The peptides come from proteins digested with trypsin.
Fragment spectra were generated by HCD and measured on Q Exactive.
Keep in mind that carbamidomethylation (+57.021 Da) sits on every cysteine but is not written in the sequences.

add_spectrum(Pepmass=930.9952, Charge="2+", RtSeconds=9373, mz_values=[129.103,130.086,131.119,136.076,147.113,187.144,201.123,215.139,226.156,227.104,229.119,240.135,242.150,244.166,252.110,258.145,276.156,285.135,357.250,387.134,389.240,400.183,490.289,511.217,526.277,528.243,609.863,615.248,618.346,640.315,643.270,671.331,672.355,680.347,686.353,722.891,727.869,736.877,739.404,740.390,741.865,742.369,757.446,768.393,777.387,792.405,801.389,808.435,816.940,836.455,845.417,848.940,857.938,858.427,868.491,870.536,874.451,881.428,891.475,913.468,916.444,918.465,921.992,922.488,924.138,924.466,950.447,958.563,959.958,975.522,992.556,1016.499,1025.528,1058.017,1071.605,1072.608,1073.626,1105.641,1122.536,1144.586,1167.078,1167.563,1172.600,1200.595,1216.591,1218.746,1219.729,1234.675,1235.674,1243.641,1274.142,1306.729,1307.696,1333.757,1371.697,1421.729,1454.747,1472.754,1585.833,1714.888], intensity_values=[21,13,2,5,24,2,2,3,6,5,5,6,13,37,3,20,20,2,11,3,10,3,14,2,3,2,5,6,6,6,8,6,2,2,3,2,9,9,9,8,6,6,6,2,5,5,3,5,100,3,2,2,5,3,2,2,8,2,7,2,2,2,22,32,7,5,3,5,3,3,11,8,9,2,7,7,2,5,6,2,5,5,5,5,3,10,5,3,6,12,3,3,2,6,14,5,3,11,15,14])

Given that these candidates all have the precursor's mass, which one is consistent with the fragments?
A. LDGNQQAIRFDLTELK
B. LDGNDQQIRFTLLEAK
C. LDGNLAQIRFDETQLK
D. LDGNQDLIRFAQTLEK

D, namely LDGNQDLIRFAQTLEK.

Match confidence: high
Fragment annotation: [(816.940, "y14(2+)"), (922.488, "precursor-NH3(2+)"), (147.113, "y1"), (921.992, "precursor-H2O(2+)"), (129.103, "y1-H2O"), (258.145, "a3"), (276.156, "y2"), (1585.833, "b14"), (1714.888, "b15"), (490.289, "y4"), (1371.697, "b12"), (130.086, "y1-NH3"), (1243.641, "b11"), (992.556, "y8"), (1472.754, "b13"), (389.240, "y3"), (1025.528, "b9"), (727.869, "b13-H2O(2+)"), (736.877, "b13(2+)"), (643.270, "b6"), (874.451, "y15(2+)"), (618.346, "y5"), (1333.757, "y11"), (1172.600, "b10"), (857.938, "b15(2+)"), (229.119, "b2"), (609.863, "y10(2+)"), (1105.641, "y9"), (808.435, "y14-NH3(2+)"), (215.139, "internal TL"), (686.353, "b12(2+)"), (1454.747, "b13-H2O"), (836.455, "y7"), (400.183, "b4"), (975.522, "y8-NH3"), (672.355, "y6-NH3"), (848.940, "b15-H2O(2+)"), (722.891, "y12-NH3(2+)"), (528.243, "b5"), (511.217, "b5-NH3"), (201.123, "a2"), (187.144, "internal TL-CO")]
Probably mixed in: IQFHNVKPECLDAYNSLTEAVLPK, 3+, precursor 929.48. Ions: b2 242.150, y2 244.166, y3 357.250, b4 526.277, y7 757.446, y8 870.536, y10 1071.605, y11 1234.675